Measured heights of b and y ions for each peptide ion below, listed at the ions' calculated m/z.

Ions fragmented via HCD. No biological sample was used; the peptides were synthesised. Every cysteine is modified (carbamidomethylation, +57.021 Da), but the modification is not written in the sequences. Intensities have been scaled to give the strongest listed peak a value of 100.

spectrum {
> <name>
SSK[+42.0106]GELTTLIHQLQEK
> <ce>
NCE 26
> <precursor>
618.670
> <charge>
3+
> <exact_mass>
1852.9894
147.113:4.0 "y1+",
175.071:7.0 "b2+",
276.155:2.0 "y2+",
345.177:8.0 "b3+",
391.711:4.0 "y6++",
402.198:1.0 "b4+",
404.214:1.0 "y3+",
448.253:3.0 "y7++",
531.241:1.0 "b5+",
555.319:4.0 "y9++",
605.843:10.0 "y10++",
645.357:3.0 "y5+",
662.385:19.0 "y11++",
726.906:11.0 "y12++",
755.417:100.0 "y13++",
782.416:12.0 "y6+",
840.470:35.0 "y14++",
883.986:3.0 "y15++",
895.500:6.0 "y7+",
1008.584:3.0 "y8+",
1109.631:3.0 "y9+",
1210.679:1.0 "y10+"
}

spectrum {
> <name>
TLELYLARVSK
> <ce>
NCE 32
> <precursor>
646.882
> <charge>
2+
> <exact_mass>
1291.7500
147.113:10.0 "y1+",
215.139:84.0 "b2+",
234.145:9.0 "y2+",
333.213:2.0 "y3+",
344.182:60.0 "b3+",
418.753:7.0 "y7++",
457.266:11.0 "b4+",
475.295:6.0 "y8++",
489.314:8.0 "y4+",
539.816:19.0 "y9++",
560.352:33.0 "y5+",
596.358:9.0 "y10++",
673.436:53.0 "y6+",
836.499:100.0 "y7+",
949.583:65.0 "y8+",
960.551:7.0 "b8+",
1059.620:3.0 "b9+",
1078.625:82.0 "y9+"
}

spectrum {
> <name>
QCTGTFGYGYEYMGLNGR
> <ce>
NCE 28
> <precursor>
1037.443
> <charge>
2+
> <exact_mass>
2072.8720
175.119:4.2 "y1+",
232.140:12.5 "y2+",
289.096:33.3 "b2+",
346.183:27.1 "y3+",
390.144:12.5 "b3+",
459.267:4.2 "y4+",
516.289:45.8 "y5+",
548.213:6.2 "b5+",
647.329:29.2 "y6+",
752.303:4.2 "b7+",
763.840:4.2 "y13++",
810.393:43.8 "y7+",
915.367:4.2 "b8+",
939.435:39.6 "y8+",
1102.499:20.8 "y9+",
1159.520:100.0 "y10+",
1322.583:29.2 "y11+",
1379.605:83.3 "y12+",
1526.673:27.1 "y13+",
1627.721:4.2 "y14+",
1684.742:8.3 "y15+"
}

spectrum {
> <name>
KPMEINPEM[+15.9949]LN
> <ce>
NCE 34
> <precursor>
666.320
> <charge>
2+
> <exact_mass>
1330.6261
133.061:61.0 "y1+",
226.155:9.0 "b2+",
246.145:39.0 "y2+",
357.195:11.0 "b3+",
393.180:11.0 "y3+",
405.713:7.0 "b7++",
470.234:11.0 "b8++",
486.238:11.0 "b4+",
522.223:1.0 "y4+",
543.752:8.0 "b9++",
599.322:27.0 "b5+",
619.276:13.0 "y5+",
713.365:100.0 "b6+",
733.319:2.0 "y6+",
810.418:4.0 "b7+",
939.460:39.0 "b8+",
1086.496:26.0 "b9+",
1199.580:4.0 "b10+"
}

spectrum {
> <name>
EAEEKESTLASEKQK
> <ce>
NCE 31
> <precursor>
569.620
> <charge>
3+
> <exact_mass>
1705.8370
147.113:7.0 "y1+",
201.087:10.0 "b2+",
202.137:1.0 "y3++",
275.171:8.0 "y2+",
310.174:15.0 "y5++",
330.130:3.0 "b3+",
345.693:24.0 "y6++",
402.235:12.0 "y7++",
403.266:13.0 "y3+",
452.759:3.0 "y8++",
459.172:1.0 "b4+",
496.275:3.0 "y9++",
509.240:2.0 "b9++",
532.309:12.0 "y4+",
560.796:7.0 "y10++",
587.267:2.0 "b5+",
619.341:74.0 "y5+",
624.843:15.0 "y11++",
689.365:15.0 "y12++",
690.378:100.0 "y6+",
716.310:4.0 "b6+",
716.844:1.0 "b13++",
753.886:20.0 "y13++",
780.873:6.0 "b14++",
789.404:12.0 "y14++",
803.462:18.0 "y7+",
991.542:5.0 "y9+",
1017.474:3.0 "b9+",
1120.584:3.0 "y10+"
}

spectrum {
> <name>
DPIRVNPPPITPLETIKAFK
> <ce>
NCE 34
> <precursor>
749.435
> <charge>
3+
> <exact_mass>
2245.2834
147.113:30.0 "y1+",
213.087:7.0 "b2+",
294.181:12.0 "y2+",
326.171:7.0 "b3+",
348.195:46.0 "b6++",
365.218:5.0 "y3+",
396.722:51.0 "b7++",
445.248:53.0 "b8++",
475.289:3.0 "y8++",
482.272:5.0 "b4+",
493.313:13.0 "y4+",
493.775:23.0 "b9++",
523.816:33.0 "y9++",
550.317:5.0 "b10++",
574.340:9.0 "y10++",
581.341:10.0 "b5+",
600.840:4.0 "b11++",
606.397:4.0 "y5+",
695.383:100.0 "b6+",
707.445:12.0 "y6+",
727.935:6.0 "y13++",
776.461:5.0 "y14++",
792.436:13.0 "b7+",
836.488:20.0 "y7+",
889.489:7.0 "b8+",
949.572:11.0 "y8+",
1046.625:39.0 "y9+",
1099.626:10.0 "b10+",
1147.672:9.0 "y10+",
1200.674:11.0 "b11+",
1357.809:6.0 "y12+"
}

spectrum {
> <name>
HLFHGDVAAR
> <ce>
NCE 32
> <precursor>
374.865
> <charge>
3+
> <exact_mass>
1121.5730
175.119:51.0 "y1+",
246.156:15.0 "y2+",
251.150:59.0 "b2+",
268.142:53.0 "b4++",
296.653:12.0 "b5++",
317.193:62.0 "y3+",
354.167:68.0 "b6++",
363.188:55.0 "y7++",
398.219:54.0 "b3+",
403.701:5.0 "b7++",
416.262:86.0 "y4+",
436.722:6.0 "y8++",
439.219:2.0 "b8++",
493.264:2.0 "y9++",
531.289:35.0 "y5+",
588.310:100.0 "y6+",
707.326:7.0 "b6+",
725.369:14.0 "y7+"
}

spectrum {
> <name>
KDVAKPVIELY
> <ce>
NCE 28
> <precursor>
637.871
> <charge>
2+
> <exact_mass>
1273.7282
182.081:34.0 "y1+",
244.129:14.0 "b2+",
295.165:46.0 "y2+",
343.198:13.0 "b3+",
369.729:3.0 "b7++",
414.235:20.0 "b4+",
424.208:4.0 "y3+",
426.271:8.0 "b8++",
490.792:55.0 "b9++",
537.292:2.0 "y4+",
542.330:30.0 "b5+",
547.334:100.0 "b10++",
639.382:2.0 "b6+",
733.413:18.0 "y6+",
738.451:14.0 "b7+",
851.535:35.0 "b8+",
861.508:6.0 "y7+",
932.545:8.0 "y8+",
980.578:54.0 "b9+",
1031.614:10.0 "y9+",
1093.662:13.0 "b10+",
1146.641:18.0 "y10+"
}

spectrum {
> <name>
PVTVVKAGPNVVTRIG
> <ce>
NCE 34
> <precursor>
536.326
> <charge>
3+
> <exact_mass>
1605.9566
189.123:3.0 "y2+",
197.128:60.0 "b2+",
298.176:20.0 "b3+",
345.224:6.0 "y3+",
397.245:7.0 "b4+",
446.272:22.0 "y4+",
456.767:1.0 "y9++",
492.285:1.0 "y10++",
496.313:3.0 "b5+",
545.341:39.0 "y5+",
556.333:78.0 "y11++",
605.867:60.0 "y12++",
644.409:13.0 "y6+",
655.401:19.0 "y13++",
705.925:100.0 "y14++",
752.466:2.0 "b8+",
755.459:25.0 "y15++",
758.452:8.0 "y7+",
855.505:33.0 "y8+",
912.526:80.0 "y9+",
983.563:99.0 "y10+",
1111.658:29.0 "y11+",
1210.727:11.0 "y12+"
}